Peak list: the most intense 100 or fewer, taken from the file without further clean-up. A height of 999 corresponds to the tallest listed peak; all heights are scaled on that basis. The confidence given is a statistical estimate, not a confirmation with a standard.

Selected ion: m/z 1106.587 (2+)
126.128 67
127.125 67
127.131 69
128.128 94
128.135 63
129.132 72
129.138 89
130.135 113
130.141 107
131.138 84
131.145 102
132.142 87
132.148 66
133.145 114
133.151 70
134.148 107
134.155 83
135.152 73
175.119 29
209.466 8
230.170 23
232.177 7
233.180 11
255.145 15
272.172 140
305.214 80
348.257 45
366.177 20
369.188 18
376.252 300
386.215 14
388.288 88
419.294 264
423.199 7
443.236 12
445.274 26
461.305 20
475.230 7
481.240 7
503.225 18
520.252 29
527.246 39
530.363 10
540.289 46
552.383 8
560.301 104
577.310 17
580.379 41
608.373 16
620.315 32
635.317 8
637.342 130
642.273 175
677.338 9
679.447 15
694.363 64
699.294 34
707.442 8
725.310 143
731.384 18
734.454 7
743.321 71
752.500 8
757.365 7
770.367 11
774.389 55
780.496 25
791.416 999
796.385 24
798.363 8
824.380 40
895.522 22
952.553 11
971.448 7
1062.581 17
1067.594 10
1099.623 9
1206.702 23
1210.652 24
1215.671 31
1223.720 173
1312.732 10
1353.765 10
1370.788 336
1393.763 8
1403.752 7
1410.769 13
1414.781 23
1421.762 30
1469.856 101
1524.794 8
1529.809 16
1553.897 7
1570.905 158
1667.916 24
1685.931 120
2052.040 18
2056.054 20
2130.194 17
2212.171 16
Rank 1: (tmtpro)-AC(triox)DTVFK(tmtpro)PGPPGNPR
ID confidence: strong, 90%
Modified residues: a TMTpro tag on the N-terminus, trioxidation on C2 and a TMTpro tag on K7 | Elemental formula: C84[13C]14H156N22[15N]4O29S | Calculated mass: 2211.1603 Da | Intensity explained: 84% | Backbone bonds with an ion: 14 of 14 | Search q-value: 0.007 | From protein: Titin (TTN, Q8WZ42) | Taxon: Homo sapiens | Precursor neutral mass: 2211.159 Da | Residues whose order the peaks leave open: none
Fragment assignments: {"126.128": "tag reporter", "127.125": "tag reporter", "127.131": "tag reporter", "128.128": "tag reporter", "128.135": "tag reporter", "129.132": "tag reporter", "129.138": "tag reporter", "130.135": "tag reporter", "130.141": "tag reporter", "131.138": "tag reporter", "131.145": "tag reporter", "132.142": "tag reporter", "132.148": "tag reporter", "133.145": "tag reporter", "133.151": "tag reporter", "134.148": "tag reporter", "134.155": "tag reporter", "135.152": "tag reporter", "175.119": "y1", "255.145": "y2-NH3", "272.172": "y2", "305.214": "cleaved tag", "348.257": "a1", "366.177": "int(PPGN)", "369.188": "y3-NH3", "376.252": "b1", "386.215": "y3", "443.236": "y4", "520.252": "int(PGPPGN)", "527.246": "b2", "530.363": "int(K(tmtpro)P)", "540.289": "y5", "552.383": "int(FK(tmtpro)-CO)", "580.379": "int(FK(tmtpro))", "620.315": "y6-NH3", "637.342": "y6", "642.273": "b3", "677.338": "y7-NH3", "679.447": "int(VFK(tmtpro))", "694.363": "y7", "725.310": "b4-H2O", "734.454": "int(FK(tmtpro)PG)", "743.321": "b4", "774.389": "y8-NH3", "780.496": "int(TVFK(tmtpro))", "791.416": "y8", "824.380": "b5-H2O", "971.448": "b6-H2O", "1206.702": "y9-NH3", "1223.720": "y9", "1353.765": "y10-NH3", "1370.788": "y10", "1393.763": "a7", "1403.752": "b7-H2O", "1421.762": "b7", "1469.856": "y11", "1570.905": "y12", "1667.916": "y13-H2O", "1685.931": "y13", "2212.171": "parent"}

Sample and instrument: The biological source of the sample is Homo sapiens. enzyme=trypsin. Recorded on Q Exactive HF-X. Charge deconvolution was applied to those fragments whose charge was readable.